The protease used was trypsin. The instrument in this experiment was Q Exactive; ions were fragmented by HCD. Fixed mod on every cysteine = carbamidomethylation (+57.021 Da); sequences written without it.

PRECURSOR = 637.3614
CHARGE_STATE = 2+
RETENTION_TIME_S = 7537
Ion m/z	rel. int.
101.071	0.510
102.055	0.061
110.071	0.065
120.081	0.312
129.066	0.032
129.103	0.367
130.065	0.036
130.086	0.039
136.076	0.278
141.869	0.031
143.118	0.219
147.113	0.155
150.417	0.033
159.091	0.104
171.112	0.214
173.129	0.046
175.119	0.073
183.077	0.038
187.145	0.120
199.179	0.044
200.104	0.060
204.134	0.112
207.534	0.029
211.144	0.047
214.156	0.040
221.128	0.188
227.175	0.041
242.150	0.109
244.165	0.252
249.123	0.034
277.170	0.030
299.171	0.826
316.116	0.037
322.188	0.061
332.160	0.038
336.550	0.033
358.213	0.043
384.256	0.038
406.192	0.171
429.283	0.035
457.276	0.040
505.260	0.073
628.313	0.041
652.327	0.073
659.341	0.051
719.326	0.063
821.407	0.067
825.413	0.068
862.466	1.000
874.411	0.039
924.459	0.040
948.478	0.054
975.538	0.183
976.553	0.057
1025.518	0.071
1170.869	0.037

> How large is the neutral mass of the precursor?
From (m/z − 1.00728) × 2 we get 1272.708 Da.

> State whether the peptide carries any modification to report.
No, there is none to report.

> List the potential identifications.
1. VAQLPLFVSDGK | confident

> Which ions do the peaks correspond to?
Q immonium = 101.07, F immonium = 120.08, y1-H2O+ = 129.10, y1-NH3+ = 130.09, a2+ = 143.12, y1+ = 147.11, b2+ = 171.11, int AQ = 200.10, y2+ = 204.13, int LP = 211.14, int QL-CO = 214.16, int QL = 242.15, b3+ = 299.17, int PLF = 358.21, y4+ = 406.19, int PLFV = 457.28, y5+ = 505.26, y6+ = 652.33, int PLFVSD = 659.34, y8+ = 862.47, y9+ = 975.54

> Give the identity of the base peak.
Peak m/z 862.466 -> y8+: the last 8 residues (PLFVSDGK), charge 1+.

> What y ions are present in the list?
y1, y2, y4, y5, y6, y8 and y9.

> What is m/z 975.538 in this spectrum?
m/z 975.538 represents y9+, namely the last 9 residues (LPLFVSDGK), charge 1+.